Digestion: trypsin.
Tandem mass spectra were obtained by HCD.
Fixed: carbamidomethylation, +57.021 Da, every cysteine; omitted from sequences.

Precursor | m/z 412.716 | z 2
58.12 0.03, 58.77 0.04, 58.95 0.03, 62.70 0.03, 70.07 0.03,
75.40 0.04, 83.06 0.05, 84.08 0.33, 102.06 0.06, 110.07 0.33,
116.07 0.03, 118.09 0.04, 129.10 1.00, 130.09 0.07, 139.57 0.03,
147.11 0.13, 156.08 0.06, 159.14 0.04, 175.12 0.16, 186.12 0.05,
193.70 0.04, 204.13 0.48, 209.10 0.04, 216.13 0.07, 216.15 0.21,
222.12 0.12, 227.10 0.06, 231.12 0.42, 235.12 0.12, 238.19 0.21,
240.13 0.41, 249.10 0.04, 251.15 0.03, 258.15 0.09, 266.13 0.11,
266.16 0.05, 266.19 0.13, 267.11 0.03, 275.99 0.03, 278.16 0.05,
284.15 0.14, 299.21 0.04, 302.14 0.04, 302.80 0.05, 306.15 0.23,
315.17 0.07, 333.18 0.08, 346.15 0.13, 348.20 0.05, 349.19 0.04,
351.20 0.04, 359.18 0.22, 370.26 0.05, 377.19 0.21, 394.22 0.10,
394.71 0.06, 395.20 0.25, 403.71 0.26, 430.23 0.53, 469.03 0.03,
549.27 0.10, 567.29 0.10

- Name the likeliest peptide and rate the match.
  1. EKHPEGK - high

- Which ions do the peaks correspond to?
  P immonium 70.07
K-NH3 immonium 84.08
a(1) 102.06
H immonium 110.07
y(1)-H2O 129.10
y(1)-NH3 130.09
y(1) 147.11
y(2)-H2O 186.12
y(2) 204.13
int(PE) 227.10
int(HP) 235.12
b(2)-H2O 240.13
b(2) 258.15
y(5)++ 284.15
y(3)-H2O 315.17
y(3) 333.18
y(6)++ 348.20
b(3)-H2O 377.19
b(3) 395.20
precursor-H2O++ 403.71
y(4) 430.23
y(5)-H2O 549.27
y(5) 567.29

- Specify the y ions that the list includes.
  y1, y2, y3, y4, y5 and y6.

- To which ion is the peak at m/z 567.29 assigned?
  The ion y(5) gives the peak at m/z 567.29; it corresponds to the last 5 residues (HPEGK), charge 1+.

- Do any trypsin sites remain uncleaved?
  1, C-terminal to K2.

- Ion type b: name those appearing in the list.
  b2 and b3.